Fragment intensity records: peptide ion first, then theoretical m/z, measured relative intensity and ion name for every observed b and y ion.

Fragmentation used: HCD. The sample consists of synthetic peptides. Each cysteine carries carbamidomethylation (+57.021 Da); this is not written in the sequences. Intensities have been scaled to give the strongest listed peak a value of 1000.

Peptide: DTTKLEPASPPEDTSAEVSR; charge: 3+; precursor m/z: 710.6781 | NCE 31
175.119 / 20 [y1];
217.082 / 20 [b2];
262.151 / 20 [y2];
361.219 / 30 [y3];
446.225 / 20 [b4];
490.262 / 20 [y4];
545.754 / 160 [y10++];
559.309 / 40 [b5];
561.299 / 40 [y5];
594.281 / 1000 [y11++];
637.797 / 20 [y12++];
648.331 / 70 [y6];
688.351 / 130 [b6];
749.379 / 80 [y7];
856.441 / 40 [b8];
864.406 / 90 [y8];
943.473 / 140 [b9];
993.448 / 70 [y9];
1090.501 / 300 [y10];
1187.554 / 50 [y11]

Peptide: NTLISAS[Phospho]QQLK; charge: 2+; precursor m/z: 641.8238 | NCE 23
147.113 / 160 [y1];
216.098 / 390 [b2];
260.197 / 50 [y2];
329.182 / 480 [b3];
442.266 / 300 [b4];
529.298 / 70 [b5];
534.278 / 160 [y9++];
584.802 / 50 [y10++];
683.312 / 140 [y5];
754.349 / 190 [y6];
841.382 / 1000 [y7];
954.466 / 780 [y8];
1067.550 / 280 [y9];
1136.535 / 40 [b10]

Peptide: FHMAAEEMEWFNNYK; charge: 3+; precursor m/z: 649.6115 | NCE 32
147.113 / 120 [y1];
285.135 / 430 [b2];
310.176 / 210 [y2];
343.169 / 30 [y5++];
344.150 / 20 [b6++];
408.671 / 50 [b7++];
416.175 / 400 [b3];
424.219 / 220 [y3];
436.208 / 70 [y6++];
474.191 / 10 [b8++];
487.212 / 250 [b4];
538.262 / 570 [y4];
558.249 / 330 [b5];
566.250 / 10 [y8++];
685.330 / 1000 [y5];
687.292 / 470 [b6];
816.334 / 950 [b7];
819.329 / 30 [b13++];
871.410 / 790 [y6];
947.375 / 260 [b8];
1000.452 / 280 [y7];
1076.418 / 290 [b9];
1131.493 / 60 [y8];
1262.497 / 30 [b10]

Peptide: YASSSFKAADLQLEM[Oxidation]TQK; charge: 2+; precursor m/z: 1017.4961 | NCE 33
147.113 / 188 [y1];
235.108 / 875 [b2];
275.171 / 438 [y2];
322.140 / 438 [b3];
376.219 / 500 [y3];
496.204 / 125 [b5];
523.254 / 750 [y4];
635.309 / 188 [b12++];
643.272 / 250 [b6];
652.297 / 625 [y5];
765.381 / 438 [y6];
771.367 / 188 [b7];
842.404 / 875 [b8];
893.440 / 250 [y7];
900.446 / 188 [y16++];
913.441 / 688 [b9];
1006.524 / 250 [y8];
1028.468 / 562 [b10];
1121.551 / 188 [y9];
1192.588 / 688 [y10];
1263.625 / 1000 [y11];
1269.611 / 250 [b12]

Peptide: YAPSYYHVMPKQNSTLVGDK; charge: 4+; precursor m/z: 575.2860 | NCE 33
147.113 / 390 [y1];
235.108 / 820 [b2];
262.140 / 200 [y2];
319.161 / 900 [y3];
418.230 / 530 [y4];
518.608 / 110 [y14+++];
531.314 / 310 [y5];
545.299 / 150 [y10++];
593.825 / 1000 [y11++];
627.317 / 160 [y16+++];
632.361 / 250 [y6];
656.328 / 490 [y17+++];
659.345 / 400 [y12++];
688.679 / 890 [y18+++];
708.879 / 160 [y13++];
712.358 / 60 [y19+++];
719.393 / 380 [y7];
777.409 / 380 [y14++];
833.436 / 530 [y8];
858.941 / 240 [y15++];
940.472 / 150 [y16++];
961.495 / 360 [y9];
983.988 / 350 [y17++];
1089.590 / 50 [y10];
1186.643 / 410 [y11];
1317.683 / 190 [y12]

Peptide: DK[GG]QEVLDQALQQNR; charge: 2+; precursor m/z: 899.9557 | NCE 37
175.119 / 230 [y1];
289.162 / 150 [y2];
358.172 / 230 [b2];
417.220 / 250 [y3];
486.231 / 270 [b3];
545.279 / 380 [y4];
615.273 / 70 [b4];
658.363 / 340 [y5];
714.342 / 50 [b5];
729.400 / 390 [y6];
827.426 / 20 [b6];
857.459 / 990 [y7];
972.486 / 690 [y8];
1085.570 / 1000 [y9];
1184.638 / 520 [y10];
1313.681 / 430 [y11];
1441.739 / 260 [y12]